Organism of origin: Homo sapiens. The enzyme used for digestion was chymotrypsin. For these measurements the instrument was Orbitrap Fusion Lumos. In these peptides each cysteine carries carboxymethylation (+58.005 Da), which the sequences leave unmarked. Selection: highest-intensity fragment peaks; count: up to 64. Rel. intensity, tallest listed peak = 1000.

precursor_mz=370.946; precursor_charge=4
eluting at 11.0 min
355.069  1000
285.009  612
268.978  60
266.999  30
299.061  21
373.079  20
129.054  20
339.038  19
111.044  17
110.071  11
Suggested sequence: none found